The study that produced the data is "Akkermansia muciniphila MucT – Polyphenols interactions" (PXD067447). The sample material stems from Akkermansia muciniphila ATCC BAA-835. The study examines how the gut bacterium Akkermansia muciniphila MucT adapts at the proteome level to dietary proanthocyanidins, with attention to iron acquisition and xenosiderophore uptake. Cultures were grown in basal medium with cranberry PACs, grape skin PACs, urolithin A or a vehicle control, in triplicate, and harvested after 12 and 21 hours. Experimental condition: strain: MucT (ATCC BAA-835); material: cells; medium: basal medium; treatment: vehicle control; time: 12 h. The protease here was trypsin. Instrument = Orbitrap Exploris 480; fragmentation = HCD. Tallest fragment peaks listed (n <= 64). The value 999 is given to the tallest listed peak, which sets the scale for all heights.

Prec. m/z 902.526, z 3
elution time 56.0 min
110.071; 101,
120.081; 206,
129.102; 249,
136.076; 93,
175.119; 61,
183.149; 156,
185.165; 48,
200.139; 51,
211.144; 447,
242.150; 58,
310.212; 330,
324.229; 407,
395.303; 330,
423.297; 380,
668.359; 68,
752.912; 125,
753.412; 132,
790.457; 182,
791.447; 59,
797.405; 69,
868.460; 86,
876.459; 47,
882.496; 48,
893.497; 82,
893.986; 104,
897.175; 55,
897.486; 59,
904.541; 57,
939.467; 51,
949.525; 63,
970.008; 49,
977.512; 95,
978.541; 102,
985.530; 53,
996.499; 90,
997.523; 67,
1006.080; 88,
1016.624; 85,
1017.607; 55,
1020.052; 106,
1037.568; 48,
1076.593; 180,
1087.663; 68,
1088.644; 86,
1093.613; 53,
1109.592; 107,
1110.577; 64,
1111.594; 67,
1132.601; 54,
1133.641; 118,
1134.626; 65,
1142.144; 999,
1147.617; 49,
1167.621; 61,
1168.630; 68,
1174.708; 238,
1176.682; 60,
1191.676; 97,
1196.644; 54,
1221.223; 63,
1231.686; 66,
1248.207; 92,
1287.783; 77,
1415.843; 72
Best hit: LPLVPLAEEKEAQLSALLQRFNIL
Confidence in the match: 0.90
Lower-ranked matches: -
Mods: none
Molecular formula: C125H209N31O35
Calculated mass: 2704.5527 Da
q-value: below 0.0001
Order not shown by the fragments: L1-P2, L6-A12, L14-S15, Q19-L24
Peak labels:
110.071; 101 (none),
120.081; 206 (imm. F),
129.102; 249 (none),
136.076; 93 (none),
175.119; 61 (none),
183.149; 156 (a2),
185.165; 48 (none),
200.139; 51 (none),
211.144; 447 (b2),
242.150; 58 (int. QL),
310.212; 330 (int. PLV),
324.229; 407 (b3),
395.303; 330 (a4),
423.297; 380 (b4),
668.359; 68 (int. PLAEEK),
752.912; 125 (none),
753.412; 132 (none),
790.457; 182 (y6),
791.447; 59 (none),
797.405; 69 (none),
868.460; 86 (none),
876.459; 47 (none),
882.496; 48 (none),
893.497; 82 (b17-NH3++),
893.986; 104 (none),
897.175; 55 (none),
897.486; 59 (none),
904.541; 57 (none),
939.467; 51 (none),
949.525; 63 (none),
970.008; 49 (none),
977.512; 95 (none),
978.541; 102 (none),
985.530; 53 (none),
996.499; 90 (none),
997.523; 67 (none),
1006.080; 88 (none),
1016.624; 85 (y8),
1017.607; 55 (none),
1020.052; 106 (none),
1037.568; 48 (none),
1076.593; 180 (none),
1087.663; 68 (y9),
1088.644; 86 (none),
1093.613; 53 (y19++),
1109.592; 107 (none),
1110.577; 64 (none),
1111.594; 67 (none),
1132.601; 54 (none),
1133.641; 118 (none),
1134.626; 65 (none),
1142.144; 999 (y20++),
1147.617; 49 (none),
1167.621; 61 (none),
1168.630; 68 (none),
1174.708; 238 (none),
1176.682; 60 (none),
1191.676; 97 (y21++),
1196.644; 54 (none),
1221.223; 63 (none),
1231.686; 66 (none),
1248.207; 92 (y22++),
1287.783; 77 (y11),
1415.843; 72 (y12)